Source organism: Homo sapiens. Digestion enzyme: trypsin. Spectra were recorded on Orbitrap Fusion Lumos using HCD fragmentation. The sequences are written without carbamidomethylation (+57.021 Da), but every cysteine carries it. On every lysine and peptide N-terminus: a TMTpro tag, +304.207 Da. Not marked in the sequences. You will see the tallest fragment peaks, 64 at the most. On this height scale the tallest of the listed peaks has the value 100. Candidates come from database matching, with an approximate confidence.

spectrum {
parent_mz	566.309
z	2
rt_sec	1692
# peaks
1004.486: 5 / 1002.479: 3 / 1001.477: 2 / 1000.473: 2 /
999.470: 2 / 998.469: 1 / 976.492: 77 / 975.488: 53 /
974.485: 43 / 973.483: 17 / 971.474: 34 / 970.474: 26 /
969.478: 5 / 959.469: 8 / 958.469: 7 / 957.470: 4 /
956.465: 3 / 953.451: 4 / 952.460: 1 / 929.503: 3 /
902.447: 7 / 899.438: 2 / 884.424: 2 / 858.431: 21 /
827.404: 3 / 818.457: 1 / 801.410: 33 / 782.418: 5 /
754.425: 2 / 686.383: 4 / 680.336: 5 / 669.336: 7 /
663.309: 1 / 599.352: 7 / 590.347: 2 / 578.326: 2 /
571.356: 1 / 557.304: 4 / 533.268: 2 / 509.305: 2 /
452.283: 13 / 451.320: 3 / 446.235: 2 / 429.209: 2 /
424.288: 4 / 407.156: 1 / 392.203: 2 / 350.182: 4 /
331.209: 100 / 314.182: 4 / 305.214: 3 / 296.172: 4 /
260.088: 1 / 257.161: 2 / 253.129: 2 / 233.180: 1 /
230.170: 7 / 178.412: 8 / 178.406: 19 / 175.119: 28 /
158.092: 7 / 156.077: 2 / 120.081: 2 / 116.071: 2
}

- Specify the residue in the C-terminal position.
  R, that is, arginine.

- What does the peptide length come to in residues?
  Number of residues: 7.

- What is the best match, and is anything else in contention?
  FFSDGVR (99%)

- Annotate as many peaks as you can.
  331.21 → y3
801.41 → b4
175.12 → y1
858.43 → b5
452.28 → b1
599.35 → b2
158.09 → y1-NH3
680.34 → y6
314.18 → y3-NH3
557.30 → prec-H2O^2+
686.38 → b3
424.29 → a1
305.21 → intact tag
120.08 → imm(F)
429.21 → y4-NH3
533.27 → y5
257.16 → y2-NH3
446.24 → y4
663.31 → y6-NH3
407.16 → int FSDG
571.36 → a2
260.09 → int SDG

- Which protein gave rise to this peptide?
  Inosine-5'-monophosphate dehydrogenase 1 (IMPDH1, P20839), residues 401 to 407.

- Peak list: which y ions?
  y1, y3, y4, y5 and y6.

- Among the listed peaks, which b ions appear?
  b1, b2, b3, b4 and b5.

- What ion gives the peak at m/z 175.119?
  At m/z 175.119 the ion is y1, which denotes the last residue (R), charge 1+.